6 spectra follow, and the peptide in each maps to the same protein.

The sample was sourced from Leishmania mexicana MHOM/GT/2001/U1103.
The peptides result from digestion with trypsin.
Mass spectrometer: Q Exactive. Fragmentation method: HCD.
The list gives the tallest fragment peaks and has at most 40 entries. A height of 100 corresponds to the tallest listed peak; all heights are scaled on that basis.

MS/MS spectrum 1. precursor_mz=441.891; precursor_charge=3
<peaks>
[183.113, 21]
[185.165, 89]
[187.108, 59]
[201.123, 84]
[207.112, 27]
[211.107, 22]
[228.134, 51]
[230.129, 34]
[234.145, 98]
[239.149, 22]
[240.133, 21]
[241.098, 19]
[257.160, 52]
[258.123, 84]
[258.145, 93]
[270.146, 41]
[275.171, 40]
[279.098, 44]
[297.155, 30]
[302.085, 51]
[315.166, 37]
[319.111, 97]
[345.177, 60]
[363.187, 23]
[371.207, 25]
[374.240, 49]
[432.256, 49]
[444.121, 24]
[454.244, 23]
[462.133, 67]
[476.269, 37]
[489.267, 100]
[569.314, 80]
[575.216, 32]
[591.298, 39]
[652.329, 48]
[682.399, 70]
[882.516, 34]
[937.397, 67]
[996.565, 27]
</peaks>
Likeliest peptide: WALTEAYDVQK (confidence 99%)
Peak annotations:
  230.129 a2+
  257.160 y2-H2O+
  258.123 b2+
  258.145 y2-NH3+
  275.171 y2+
  371.207 b3+
  374.240 y3+
  454.244 b4-H2O+
  489.267 y4+
  652.329 y5+

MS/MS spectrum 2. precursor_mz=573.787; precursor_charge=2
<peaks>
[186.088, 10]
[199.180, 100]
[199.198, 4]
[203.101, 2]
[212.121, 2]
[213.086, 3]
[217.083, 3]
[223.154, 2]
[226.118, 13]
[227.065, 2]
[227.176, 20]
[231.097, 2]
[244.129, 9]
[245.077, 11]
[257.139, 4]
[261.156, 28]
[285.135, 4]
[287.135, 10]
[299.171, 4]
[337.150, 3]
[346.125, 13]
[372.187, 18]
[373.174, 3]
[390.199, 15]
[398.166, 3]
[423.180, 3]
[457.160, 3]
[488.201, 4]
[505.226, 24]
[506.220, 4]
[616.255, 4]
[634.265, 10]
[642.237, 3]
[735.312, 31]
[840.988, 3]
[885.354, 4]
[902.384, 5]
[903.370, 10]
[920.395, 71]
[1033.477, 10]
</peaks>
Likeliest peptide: IIGQTEDENK (confidence 99%)
Peak annotations:
  186.088 internal-GQ
  199.180 a2+
  203.101 internal-TE-CO
  213.086 internal-TE-H2O
  217.083 internal-ED-CO
  227.065 internal-ED-H2O
  227.176 b2+
  231.097 internal-TE
  244.129 y2-NH3+
  245.077 internal-ED
  261.156 y2+
  287.135 internal-GQT
  299.171 internal-IGQ
  346.125 internal-TED
  372.187 y3-H2O+
  373.174 y3-NH3+
  390.199 y3+
  423.180 y7-H2O++
  488.201 y4-NH3+
  505.226 y4+
  616.255 y5-H2O+
  634.265 y5+
  735.312 y6+
  902.384 y8-H2O+
  903.370 y8-NH3+
  920.395 y8+
  1033.477 y9+

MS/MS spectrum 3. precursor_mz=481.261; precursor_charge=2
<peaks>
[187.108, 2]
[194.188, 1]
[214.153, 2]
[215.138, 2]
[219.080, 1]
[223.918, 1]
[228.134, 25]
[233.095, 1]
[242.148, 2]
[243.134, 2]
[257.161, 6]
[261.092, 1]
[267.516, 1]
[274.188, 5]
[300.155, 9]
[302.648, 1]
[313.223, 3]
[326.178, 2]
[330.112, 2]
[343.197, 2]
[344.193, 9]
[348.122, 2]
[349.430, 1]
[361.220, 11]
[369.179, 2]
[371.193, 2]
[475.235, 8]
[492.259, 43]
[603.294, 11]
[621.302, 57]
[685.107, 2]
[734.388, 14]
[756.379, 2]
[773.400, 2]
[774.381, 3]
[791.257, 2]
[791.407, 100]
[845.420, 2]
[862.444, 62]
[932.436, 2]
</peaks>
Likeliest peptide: VAGLEMSVR (confidence 99%)
Peak annotations:
  187.108 internal-SV
  215.138 internal-LE-CO
  219.080 internal-MS
  228.134 b3+
  233.095 internal-EM-CO
  242.148 internal-AGL
  243.134 internal-LE
  257.161 y2-NH3+
  261.092 internal-EM
  274.188 y2+
  300.155 internal-GLE
  330.112 internal-EMS-H2O
  344.193 y3-NH3+
  348.122 internal-EMS
  361.220 y3+
  371.193 internal-AGLE
  475.235 y4-NH3+
  492.259 y4+
  603.294 y5-H2O+
  621.302 y5+
  734.388 y6+
  773.400 y7-H2O+
  774.381 y7-NH3+
  791.407 y7+
  845.420 y8-NH3+
  862.444 y8+

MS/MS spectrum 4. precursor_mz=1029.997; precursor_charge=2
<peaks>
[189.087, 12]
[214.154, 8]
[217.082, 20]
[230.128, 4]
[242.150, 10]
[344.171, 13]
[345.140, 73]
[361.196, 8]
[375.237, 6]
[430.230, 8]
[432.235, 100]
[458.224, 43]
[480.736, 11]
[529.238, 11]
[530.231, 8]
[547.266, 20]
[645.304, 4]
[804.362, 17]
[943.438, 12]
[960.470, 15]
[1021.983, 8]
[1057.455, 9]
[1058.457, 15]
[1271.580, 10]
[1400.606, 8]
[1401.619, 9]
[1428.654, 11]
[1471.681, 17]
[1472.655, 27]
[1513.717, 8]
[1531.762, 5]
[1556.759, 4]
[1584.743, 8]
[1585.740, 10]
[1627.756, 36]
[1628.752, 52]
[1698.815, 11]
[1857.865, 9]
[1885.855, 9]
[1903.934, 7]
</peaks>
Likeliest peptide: SEQLIAENVDRQEDAWR (confidence 99%)
Peak annotations:
  189.087 a2+
  214.154 internal-QL-CO
  217.082 b2+
  242.150 internal-QL
  344.171 y2-NH3+
  345.140 b3+
  361.196 y2+
  430.230 a4+
  432.235 y3+
  458.224 b4+
  529.238 y8-H2O++
  530.231 y4-NH3+
  547.266 y4+
  804.362 y6+
  943.438 y7-NH3+
  960.470 y7+
  1058.457 y8-NH3+
  1271.580 y10-NH3+
  1400.606 y11-NH3+
  1401.619 y11-NH3+ isotope
  1584.743 y13-NH3+
  1585.740 y13-NH3+ isotope
  1627.756 b14+
  1628.752 b14+ isotope

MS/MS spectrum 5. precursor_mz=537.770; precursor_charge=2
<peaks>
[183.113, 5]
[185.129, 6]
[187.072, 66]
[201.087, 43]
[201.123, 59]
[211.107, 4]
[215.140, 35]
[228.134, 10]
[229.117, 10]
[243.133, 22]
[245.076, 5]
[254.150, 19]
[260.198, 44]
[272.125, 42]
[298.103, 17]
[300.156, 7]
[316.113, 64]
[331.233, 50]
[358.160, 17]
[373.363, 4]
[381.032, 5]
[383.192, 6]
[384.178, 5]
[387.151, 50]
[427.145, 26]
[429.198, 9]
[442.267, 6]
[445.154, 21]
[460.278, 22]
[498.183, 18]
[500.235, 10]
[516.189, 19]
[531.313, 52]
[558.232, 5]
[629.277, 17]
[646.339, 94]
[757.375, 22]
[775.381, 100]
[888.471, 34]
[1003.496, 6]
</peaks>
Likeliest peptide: ADLEDAEALK (confidence 99%)
Peak annotations:
  185.129 internal-AL
  187.072 b2+
  201.087 internal-AE
  201.123 internal-DL-CO
  215.140 internal-LE-CO
  229.117 internal-DL
  243.133 internal-LE
  245.076 internal-ED
  260.198 y2+
  272.125 internal-AEA
  298.103 internal-EDA-H2O
  300.156 b3+
  316.113 internal-EDA
  331.233 y3+
  358.160 internal-DLE
  387.151 internal-DAEA
  429.198 b4+
  442.267 y4-H2O+
  445.154 internal-EDAE
  460.278 y4+
  531.313 y5+
  646.339 y6+
  757.375 y7-H2O+
  775.381 y7+
  888.471 y8+
  1003.496 y9+

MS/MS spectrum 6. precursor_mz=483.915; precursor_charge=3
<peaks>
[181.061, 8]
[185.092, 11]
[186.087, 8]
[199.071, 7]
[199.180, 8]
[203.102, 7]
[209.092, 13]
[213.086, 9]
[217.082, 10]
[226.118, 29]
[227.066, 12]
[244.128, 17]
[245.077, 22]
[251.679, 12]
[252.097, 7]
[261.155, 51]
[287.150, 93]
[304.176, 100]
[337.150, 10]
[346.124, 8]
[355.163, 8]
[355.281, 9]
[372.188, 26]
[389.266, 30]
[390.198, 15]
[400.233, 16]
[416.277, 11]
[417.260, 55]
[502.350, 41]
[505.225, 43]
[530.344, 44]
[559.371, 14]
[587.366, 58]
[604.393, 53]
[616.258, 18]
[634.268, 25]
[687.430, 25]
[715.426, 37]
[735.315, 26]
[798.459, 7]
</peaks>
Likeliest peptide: FRIIGQTEDENK (confidence 99%)
Peak annotations:
  186.087 internal-GQ
  217.082 internal-ED-CO
  227.066 internal-ED-H2O
  244.128 y2-NH3+
  245.077 internal-ED
  261.155 y2+
  287.150 b2-NH3+
  304.176 b2+
  346.124 internal-TED
  372.188 y3-H2O+
  389.266 a3+
  390.198 y3+
  400.233 b3-NH3+
  417.260 b3+
  502.350 a4+
  505.225 y4+
  530.344 b4+
  559.371 a5+
  587.366 b5+
  616.258 y5-H2O+
  634.268 y5+
  687.430 a6+
  715.426 b6+
  735.315 y6+
  798.459 b7-H2O+

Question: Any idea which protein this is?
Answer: Paraflagellar rod protein 2C (LMXM_16_1430, E9AQV6).

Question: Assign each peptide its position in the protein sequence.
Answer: WALTEAYDVQK (156-166), VAGLEMSVR (170-178), FRIIGQTEDENK (321-332), IIGQTEDENK (323-332), ADLEDAEALK (376-385), SEQLIAENVDRQEDAWR (394-410).

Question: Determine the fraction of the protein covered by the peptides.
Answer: Coverage: 59 of 668 residues, 9%.